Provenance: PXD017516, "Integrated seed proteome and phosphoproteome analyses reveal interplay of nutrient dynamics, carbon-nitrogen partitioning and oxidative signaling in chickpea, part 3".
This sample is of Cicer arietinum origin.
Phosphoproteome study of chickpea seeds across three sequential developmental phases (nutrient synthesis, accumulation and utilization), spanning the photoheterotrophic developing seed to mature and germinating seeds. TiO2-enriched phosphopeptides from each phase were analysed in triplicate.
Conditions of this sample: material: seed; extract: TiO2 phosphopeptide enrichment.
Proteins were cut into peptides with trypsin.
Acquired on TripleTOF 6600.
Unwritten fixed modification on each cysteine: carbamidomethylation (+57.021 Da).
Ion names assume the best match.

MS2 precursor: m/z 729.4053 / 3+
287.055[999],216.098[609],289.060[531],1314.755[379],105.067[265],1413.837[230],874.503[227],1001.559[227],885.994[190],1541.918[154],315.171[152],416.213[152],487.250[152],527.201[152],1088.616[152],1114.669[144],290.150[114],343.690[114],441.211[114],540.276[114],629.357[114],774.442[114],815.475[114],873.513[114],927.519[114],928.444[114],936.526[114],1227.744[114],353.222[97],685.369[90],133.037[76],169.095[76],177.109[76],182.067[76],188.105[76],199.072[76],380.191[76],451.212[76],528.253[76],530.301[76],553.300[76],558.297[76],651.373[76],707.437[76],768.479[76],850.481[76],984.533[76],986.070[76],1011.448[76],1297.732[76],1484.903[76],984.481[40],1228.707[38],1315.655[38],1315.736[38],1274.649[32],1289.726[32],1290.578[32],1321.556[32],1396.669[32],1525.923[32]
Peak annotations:
| m/z | ion |
|---|---|
| 216.098 | b2 |
| 1314.755 | y11 |
| 1413.837 | y12 |
| 1001.559 | y8 |
| 885.994 | y17++ |
| 1541.918 | y14 |
| 315.171 | b3 |
| 416.213 | b4 |
| 487.250 | b5 |
| 540.276 | b6-H2O |
| 629.357 | y5-NH3 |
| 774.442 | y6 |
| 873.513 | y7 |
| 927.519 | y18-H2O++ |
| 936.526 | y18++ |
| 1227.744 | y10 |
| 188.105 | a2 |
| 199.072 | b2-NH3 |
| 558.297 | b6 |
| 850.481 | y16++ |
| 984.533 | y8-NH3 |
| 986.070 | y19++ |
| 1297.732 | y11-NH3 |
Best hit: SQVTAASGAVSLIQVQEELKK [99%]
Elemental formula: C94H164N26O33
Error: -0.6 ppm
Bonds covered: 12 of 20
Protein match: Chaperone protein dnaJ 10 (LOC101504434, A0A1S2YWF5)
Protein positions: 222-242
Species: Cicer arietinum
Measured neutral mass: 2185.194 Da
Order not shown by the fragments: S1-Q2, G8-A9, Q16-K21